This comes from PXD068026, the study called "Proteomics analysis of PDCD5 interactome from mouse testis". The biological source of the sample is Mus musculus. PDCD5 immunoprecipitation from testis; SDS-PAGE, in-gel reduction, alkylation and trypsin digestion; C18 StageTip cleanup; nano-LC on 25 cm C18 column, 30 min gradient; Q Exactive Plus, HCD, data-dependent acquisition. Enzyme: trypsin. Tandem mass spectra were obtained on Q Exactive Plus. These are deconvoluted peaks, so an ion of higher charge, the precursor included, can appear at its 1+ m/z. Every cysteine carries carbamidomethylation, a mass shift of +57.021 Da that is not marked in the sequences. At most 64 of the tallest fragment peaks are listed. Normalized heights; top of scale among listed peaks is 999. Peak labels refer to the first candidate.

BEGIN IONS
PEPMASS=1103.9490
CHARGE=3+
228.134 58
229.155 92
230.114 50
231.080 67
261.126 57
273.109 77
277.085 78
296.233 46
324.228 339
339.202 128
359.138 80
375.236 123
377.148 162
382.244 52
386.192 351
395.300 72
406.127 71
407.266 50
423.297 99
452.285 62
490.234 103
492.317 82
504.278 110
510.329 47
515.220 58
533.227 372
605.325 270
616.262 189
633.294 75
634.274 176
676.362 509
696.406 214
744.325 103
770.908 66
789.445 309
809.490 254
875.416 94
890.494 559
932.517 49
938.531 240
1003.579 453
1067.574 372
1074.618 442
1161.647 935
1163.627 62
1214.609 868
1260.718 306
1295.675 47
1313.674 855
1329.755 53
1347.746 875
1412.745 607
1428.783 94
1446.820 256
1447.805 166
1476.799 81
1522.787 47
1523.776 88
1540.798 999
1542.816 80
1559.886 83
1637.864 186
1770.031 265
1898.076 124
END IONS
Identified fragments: 375.236 = y3+ +TVR, 504.278 = y4+ +E, 605.325 = y5+ +T, 676.362 = y6+ +A, 789.445 = y7+ +L, 890.494 = y8+ +T, 1003.579 = y9+ +L, 1074.618 = y10+ +A, 1161.647 = y11+ +S, 1260.718 = y12+ +V, 1347.746 = y13+ +S, 1446.820 = y14+ +V, 1559.886 = y15+ +L, 1770.031 = y17+ +PL, 382.244 = b4+, 696.406 = b7+ +SNI, 809.490 = b8+ +L, 938.531 = b9+ +E, 1067.574 = b10+ +E, 1214.609 = b11+ +M[Oxidation], 1313.674 = b12+ +V, 1412.745 = b13+ +V, 1540.798 = b14+ +Q, 770.908 = b14++, 1637.864 = b15+ +P, 932.517 = b17++ +LL, 1295.675 = b12-H2O+, 1476.799 = b14-CH4SO+, 1522.787 = b14-H2O+, 1523.776 = b14-NH3+, 228.134 = NI internal, 277.085 = EM[Oxidation] internal, 324.228 = PLL internal, 339.202 = QPL internal, 406.127 = EEM[Oxidation] internal, 423.297 = PLLV internal, 452.285 = QPLL internal, 510.329 = PLLVS internal
Best candidate: [Delta:H(2)C(2)]-KGGISNILEEM[Oxidation]VVQPLLVSVSALTLATETVR
Conf.: 30%
Not ruled out: n/a